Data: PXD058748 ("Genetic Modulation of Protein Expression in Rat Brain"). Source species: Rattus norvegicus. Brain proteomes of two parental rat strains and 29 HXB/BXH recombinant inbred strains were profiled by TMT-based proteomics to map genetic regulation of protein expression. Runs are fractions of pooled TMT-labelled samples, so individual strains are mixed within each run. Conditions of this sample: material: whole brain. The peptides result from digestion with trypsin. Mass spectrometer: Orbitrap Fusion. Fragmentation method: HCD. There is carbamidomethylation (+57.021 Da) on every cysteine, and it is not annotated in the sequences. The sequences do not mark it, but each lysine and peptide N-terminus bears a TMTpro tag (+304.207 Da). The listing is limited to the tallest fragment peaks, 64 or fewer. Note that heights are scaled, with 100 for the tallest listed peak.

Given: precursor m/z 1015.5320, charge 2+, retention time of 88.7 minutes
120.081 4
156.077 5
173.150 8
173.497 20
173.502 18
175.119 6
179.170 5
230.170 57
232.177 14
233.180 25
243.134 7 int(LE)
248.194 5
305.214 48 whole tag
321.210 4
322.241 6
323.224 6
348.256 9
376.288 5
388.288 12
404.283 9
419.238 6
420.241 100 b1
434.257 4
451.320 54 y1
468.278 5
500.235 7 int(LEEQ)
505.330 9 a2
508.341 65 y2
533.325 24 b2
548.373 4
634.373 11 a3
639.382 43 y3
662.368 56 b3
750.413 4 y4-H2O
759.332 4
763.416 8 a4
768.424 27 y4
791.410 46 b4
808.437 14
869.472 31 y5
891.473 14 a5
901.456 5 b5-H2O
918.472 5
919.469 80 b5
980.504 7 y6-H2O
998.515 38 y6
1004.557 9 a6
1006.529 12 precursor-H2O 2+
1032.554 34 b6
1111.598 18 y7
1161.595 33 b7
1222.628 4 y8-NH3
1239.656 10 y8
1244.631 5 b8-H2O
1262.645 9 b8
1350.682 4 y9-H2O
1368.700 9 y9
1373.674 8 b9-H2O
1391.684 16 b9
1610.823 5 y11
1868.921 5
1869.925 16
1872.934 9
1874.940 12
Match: DLEEQIETEMGK
ID confidence: 99%
Chemical formula: C74[13C]14H146N16[15N]4O31S; Error: -2.0 ppm; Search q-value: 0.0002